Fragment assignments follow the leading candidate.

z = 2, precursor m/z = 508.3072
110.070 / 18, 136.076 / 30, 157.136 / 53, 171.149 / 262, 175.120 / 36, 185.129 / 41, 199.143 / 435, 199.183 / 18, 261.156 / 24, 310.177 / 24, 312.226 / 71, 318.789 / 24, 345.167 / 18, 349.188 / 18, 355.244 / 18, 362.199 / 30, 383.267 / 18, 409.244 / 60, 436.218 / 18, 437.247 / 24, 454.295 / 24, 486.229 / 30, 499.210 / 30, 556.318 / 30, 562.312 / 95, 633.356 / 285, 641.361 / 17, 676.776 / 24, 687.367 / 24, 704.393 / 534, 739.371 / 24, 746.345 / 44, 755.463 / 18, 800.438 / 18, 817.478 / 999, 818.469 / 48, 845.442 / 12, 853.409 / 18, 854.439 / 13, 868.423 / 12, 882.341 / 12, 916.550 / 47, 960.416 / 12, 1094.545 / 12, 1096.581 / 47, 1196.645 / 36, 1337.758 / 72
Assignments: 261.16: y2+ | 362.20: y3+ | 562.31: y5+ | 633.36: y6+ | 704.39: y7+ | 817.48: y8+ | 409.24: y8++ | 916.55: y9+ | 199.14: b2+ | 312.23: b3+ | 383.27: b4+ | 454.30: b5+ | 755.46: b8+ | 687.37: y7-NH3+ | 800.44: y8-NH3+ | 171.15: a2+ | 185.13: internal LA
Top hit: VVLAASITNK
Assignment confidence: 90%
Chemical formula: C45H82N12O14; Error: -7.4 ppm; Backbone bonds with an ion: 7 of 9; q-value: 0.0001; From protein: Coatomer subunit delta (CEY00_Acc10970, A0A2R6R1D3); Protein's organism: Actinidia chinensis; Precursor neutral mass: 1014.600 Da

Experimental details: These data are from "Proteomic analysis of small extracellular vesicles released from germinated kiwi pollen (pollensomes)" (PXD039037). The material is from Actinidia chinensis. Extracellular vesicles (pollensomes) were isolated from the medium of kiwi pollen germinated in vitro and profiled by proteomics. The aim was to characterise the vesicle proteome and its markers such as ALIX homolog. Proteins were subjected to digestion with trypsin. Run on TripleTOF 6600.